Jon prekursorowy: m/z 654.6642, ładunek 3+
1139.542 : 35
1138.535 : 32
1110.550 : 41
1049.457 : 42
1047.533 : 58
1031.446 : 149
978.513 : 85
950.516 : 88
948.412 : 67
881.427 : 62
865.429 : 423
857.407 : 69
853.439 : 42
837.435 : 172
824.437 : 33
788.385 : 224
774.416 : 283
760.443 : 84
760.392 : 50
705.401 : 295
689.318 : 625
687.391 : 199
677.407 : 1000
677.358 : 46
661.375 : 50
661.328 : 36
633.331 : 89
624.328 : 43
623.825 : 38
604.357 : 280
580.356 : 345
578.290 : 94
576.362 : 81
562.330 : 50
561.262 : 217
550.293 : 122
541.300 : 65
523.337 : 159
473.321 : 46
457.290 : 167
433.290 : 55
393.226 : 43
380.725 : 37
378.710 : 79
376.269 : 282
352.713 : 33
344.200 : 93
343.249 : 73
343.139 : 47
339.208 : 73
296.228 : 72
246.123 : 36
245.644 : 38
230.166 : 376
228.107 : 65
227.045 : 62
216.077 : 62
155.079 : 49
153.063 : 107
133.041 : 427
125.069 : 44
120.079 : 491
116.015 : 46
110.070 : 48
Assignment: [TMT6plex]-IGGFTC[Carbamidomethyl]LC[Carbamidomethyl]M[Oxidation]PGFK[TMT6plex] (confident, 99%)
Formula: C82[13C]8H142N18[15N]2O22S3; Theoretical neutral mass: 1960.9979 Da; Mass error: -13.8 ppm; Cleavages seen: 11 of 12; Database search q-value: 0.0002; From protein: Neurogenic locus notch homolog protein 2 (Notch2, O35516); Organism: Mus musculus; Observed mass: 1960.971 Da; Residues the ladder does not order: none
Matched peaks: imm(F) 120.08, imm(C(cam)) 133.04, internal PG 155.08, cleaved tag 230.17, y4^2 339.21, b1 343.25, y1 376.27, b3 457.29, y2 523.34, a4 576.36, y3 580.36, b4 604.36, p-CH4SO^3 633.33, y4 677.41, b5-H2O 687.39, b5 705.40, y5-CH4SO 760.44, y5 824.44, a6 837.44, b6 865.43, a7 950.52, b7 978.51, a8 1110.55, b8 1138.54, b8 13C 1139.54

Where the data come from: The biological source of the sample is Mus musculus. The sample: run type: fraction series; material: striatum; mixed conditions: vehicle + L-dopa and sitagliptin + L-dopa; fraction: fraction 03. Proteins were cut into peptides with trypsin. Mass spectrometer Orbitrap Exploris 240, fragmentation HCD.